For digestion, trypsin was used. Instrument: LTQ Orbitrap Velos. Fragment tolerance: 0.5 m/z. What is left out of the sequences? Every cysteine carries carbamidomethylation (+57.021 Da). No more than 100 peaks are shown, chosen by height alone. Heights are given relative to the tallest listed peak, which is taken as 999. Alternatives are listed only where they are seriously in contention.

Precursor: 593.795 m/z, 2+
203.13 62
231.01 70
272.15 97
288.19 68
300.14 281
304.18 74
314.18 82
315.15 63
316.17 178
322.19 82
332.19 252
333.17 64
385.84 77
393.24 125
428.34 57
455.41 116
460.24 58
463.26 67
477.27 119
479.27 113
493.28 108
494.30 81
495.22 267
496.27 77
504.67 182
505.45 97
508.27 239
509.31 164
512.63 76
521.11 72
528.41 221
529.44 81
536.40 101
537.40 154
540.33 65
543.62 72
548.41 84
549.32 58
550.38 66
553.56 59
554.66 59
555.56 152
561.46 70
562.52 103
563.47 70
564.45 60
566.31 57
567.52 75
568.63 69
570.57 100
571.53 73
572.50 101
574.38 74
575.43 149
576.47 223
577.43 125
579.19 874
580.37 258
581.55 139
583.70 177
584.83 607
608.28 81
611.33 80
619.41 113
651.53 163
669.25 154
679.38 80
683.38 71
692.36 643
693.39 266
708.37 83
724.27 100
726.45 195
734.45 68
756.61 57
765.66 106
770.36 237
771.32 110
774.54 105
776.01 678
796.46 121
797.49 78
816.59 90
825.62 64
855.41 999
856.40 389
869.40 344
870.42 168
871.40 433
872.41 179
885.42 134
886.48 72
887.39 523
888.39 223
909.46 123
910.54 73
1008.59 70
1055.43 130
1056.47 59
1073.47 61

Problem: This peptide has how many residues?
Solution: Length: 9 residues.

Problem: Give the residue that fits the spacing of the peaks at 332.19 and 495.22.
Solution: The spacing of 163.03 matches tyrosine (Y), whose residue mass is 163.06.

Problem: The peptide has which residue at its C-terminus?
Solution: Arginine (R)

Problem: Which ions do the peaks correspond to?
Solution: 314.18 b2-H2O, 322.19 y2, 332.19 b2, 393.24 y3, 428.34 y7++, 477.27 b3-H2O, 495.22 b3, 496.27 b3 iso1, 508.27 y4, 537.40 y8++, 579.19 y5, 580.37 y5 iso1, 584.83 precursor-H2O++, 608.28 b4, 679.38 b5, 692.36 y6, 693.39 y6 iso1, 855.41 y7, 856.40 y7 iso1, 1073.47 y8

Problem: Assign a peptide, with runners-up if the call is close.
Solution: IW[+31.9898]YIADAFR
Probability: 85%